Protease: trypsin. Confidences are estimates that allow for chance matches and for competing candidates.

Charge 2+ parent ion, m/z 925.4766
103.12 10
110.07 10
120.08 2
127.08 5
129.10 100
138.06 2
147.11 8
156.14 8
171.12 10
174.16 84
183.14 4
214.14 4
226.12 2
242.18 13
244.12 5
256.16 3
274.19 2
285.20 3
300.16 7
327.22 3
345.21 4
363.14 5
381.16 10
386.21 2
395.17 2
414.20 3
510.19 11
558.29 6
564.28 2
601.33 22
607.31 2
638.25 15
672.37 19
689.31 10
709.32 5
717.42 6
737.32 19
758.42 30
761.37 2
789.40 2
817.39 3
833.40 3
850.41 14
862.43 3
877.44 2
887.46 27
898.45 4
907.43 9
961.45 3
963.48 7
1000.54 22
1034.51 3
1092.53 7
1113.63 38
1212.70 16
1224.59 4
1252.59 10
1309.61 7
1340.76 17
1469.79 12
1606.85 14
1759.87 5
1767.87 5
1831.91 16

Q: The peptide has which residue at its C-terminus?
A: Arginine (R)

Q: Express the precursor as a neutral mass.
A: A neutral mass of 1848.939 Da follows from (m/z − 1.00728) × 2.

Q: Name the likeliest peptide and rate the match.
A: NEHEQVLIEPSVNSVR
Chance of being right: 0.99

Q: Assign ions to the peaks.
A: immonium H (110.07), y2 (274.19), b3-H2O (363.14), b3 (381.16), internal HEQ (395.17), b4 (510.19), b5 (638.25), a6 (709.32), b6 (737.32), y7 (758.42), b7 (850.41), y8 (887.46), b8 (963.48), y9 (1000.54), b9 (1092.53), y10 (1113.63), y11 (1212.70), y12 (1340.76), y13 (1469.79), y14 (1606.85)

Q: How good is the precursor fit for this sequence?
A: The mass error is +3.1 ppm, as the calculated m/z is 925.4738.

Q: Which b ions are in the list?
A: b3, b4, b5, b6, b7, b8 and b9.

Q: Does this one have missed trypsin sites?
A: None present.

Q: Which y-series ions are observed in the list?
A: y2, y7, y8, y9, y10, y11, y12, y13 and y14.